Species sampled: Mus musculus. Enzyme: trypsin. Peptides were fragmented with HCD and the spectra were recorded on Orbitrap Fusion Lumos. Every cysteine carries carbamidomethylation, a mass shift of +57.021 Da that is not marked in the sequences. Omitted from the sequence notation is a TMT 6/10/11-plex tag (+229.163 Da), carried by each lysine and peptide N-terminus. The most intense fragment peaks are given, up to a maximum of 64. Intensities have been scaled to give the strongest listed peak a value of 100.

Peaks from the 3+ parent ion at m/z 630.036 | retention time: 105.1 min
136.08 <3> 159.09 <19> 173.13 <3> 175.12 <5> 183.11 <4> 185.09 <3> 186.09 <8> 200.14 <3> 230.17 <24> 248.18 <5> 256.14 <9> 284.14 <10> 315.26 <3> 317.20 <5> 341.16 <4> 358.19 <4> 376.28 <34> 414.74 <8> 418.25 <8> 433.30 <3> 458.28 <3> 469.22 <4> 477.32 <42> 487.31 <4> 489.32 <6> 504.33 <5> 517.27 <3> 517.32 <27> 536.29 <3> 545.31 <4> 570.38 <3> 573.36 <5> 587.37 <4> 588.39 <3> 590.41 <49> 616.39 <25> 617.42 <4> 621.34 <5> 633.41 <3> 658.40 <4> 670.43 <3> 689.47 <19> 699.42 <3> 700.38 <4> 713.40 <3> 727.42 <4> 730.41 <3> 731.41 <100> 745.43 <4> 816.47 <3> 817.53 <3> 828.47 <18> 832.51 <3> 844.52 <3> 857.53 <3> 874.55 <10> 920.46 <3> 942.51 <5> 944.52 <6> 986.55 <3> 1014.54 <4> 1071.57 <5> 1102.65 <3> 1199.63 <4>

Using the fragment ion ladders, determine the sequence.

For precursor m/z 630.036 and charge 3+: neutral mass 1887.086 Da.

In the y series, reading runs from the C-terminus and begins at water plus a proton (19.018):
y1 376.28: +357.26 = K(+229.16)
y2 477.32: +101.04 = T
y3 590.41: +113.09 = L/I
y4 689.47: +99.06 = V
y5 817.53: +128.06 = Q
y6 874.55: +57.02 = G
The gap from the last y ion to the whole peptide (MH+) is 1013.54, which corresponds to residues not identified by this step

From a start of one proton (1.007), the b ions read from the N-terminal end:
b1 317.20: +316.19 = S with the terminal +229.16
b2 418.25: +101.05 = T
b3 517.32: +99.07 = V
b4 616.39: +99.07 = V
b5 731.41: +115.02 = D
b6 828.47: +97.06 = P
b7 1014.54: +186.07 = W
b8 1071.57: +57.03 = G
b9 1199.63: +128.06 = Q

The matching sequence is STVVDPWGQVLTK, which has a calculated mass of 1887.087 Da. The mass differences alone cannot distinguish L from I.

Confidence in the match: 99%
Fragment matches: 159.09 = imm W, 186.09 = int. GQ, 230.17 = cleaved tag, 256.14 = int. PW-CO, 284.14 = int. PW, 317.20 = b(1), 341.16 = int. PWG, 376.28 = y(1), 418.25 = b(2), 469.22 = int. PWGQ, 477.32 = y(2), 489.32 = a(3), 517.32 = b(3), 588.39 = a(4), 590.41 = y(3), 616.39 = b(4), 689.47 = y(4), 713.40 = b(5)-H2O, 727.42 = y(11)-NH3++, 731.41 = b(5), 817.53 = y(5), 828.47 = b(6), 857.53 = y(6)-NH3, 874.55 = y(6), 986.55 = a(7), 1014.54 = b(7), 1071.57 = b(8), 1199.63 = b(9)